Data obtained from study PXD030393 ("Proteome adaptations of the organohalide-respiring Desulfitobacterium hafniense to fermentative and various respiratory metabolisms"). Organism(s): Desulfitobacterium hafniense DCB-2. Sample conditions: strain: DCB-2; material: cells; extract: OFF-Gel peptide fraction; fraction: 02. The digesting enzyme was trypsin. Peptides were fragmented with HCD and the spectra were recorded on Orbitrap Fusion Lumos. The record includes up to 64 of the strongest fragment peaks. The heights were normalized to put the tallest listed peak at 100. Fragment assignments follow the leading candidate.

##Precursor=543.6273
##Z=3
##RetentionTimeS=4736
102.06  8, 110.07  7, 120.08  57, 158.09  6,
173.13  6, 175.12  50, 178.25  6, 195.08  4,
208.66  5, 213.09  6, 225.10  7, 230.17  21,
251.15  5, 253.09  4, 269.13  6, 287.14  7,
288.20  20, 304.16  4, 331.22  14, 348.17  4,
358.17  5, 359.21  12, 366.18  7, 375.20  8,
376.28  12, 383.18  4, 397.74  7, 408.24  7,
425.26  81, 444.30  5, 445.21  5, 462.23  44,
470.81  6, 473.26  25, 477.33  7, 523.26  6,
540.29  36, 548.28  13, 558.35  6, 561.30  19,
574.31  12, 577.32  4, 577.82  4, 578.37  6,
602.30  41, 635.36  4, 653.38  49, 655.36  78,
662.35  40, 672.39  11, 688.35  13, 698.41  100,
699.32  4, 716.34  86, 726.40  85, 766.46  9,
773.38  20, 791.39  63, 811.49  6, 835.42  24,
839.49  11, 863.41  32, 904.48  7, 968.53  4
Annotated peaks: y1 +R 175.12; y2 +L 288.20; y3 +H 425.26; y4 +N(+0.98) 540.29; y5 +L 653.38; y6 +I 766.46; b1 +(+229.16)-E 359.21; b2 +N 473.26; b3 +E 602.30; b4 +N 716.34; b5 +F 863.41; y1-17 158.09; y3-17 408.24; y4-17 523.26; b4-17 699.32; a1 331.22; a3 574.31; a4 688.35; a5 835.42; internal N(+0.98)H-28 225.10; internal HL 251.15; internal N(+0.98)H 253.09; internal LN(+0.98)H 366.18; imm. E 102.06; imm. H 110.07; imm. F 120.08; tag ion 230.17
ID: (+229.16)-ENENFILN(+0.98)HLR (confident)
PTMs: a TMT 6/10/11-plex tag on the N-terminus and deamidation on N8; Monoisotopic mass: 1627.8521 Da; Precursor mass error: +4.9 ppm; Share of listed intensity explained: 50%; Cleavages seen: 10 of 10; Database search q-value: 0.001; Protein match: Alanine--tRNA ligase (alaS, Q24UT2); Taxon: Desulfitobacterium hafniense; Neutral mass: 1627.860 Da; Order not shown by the fragments: none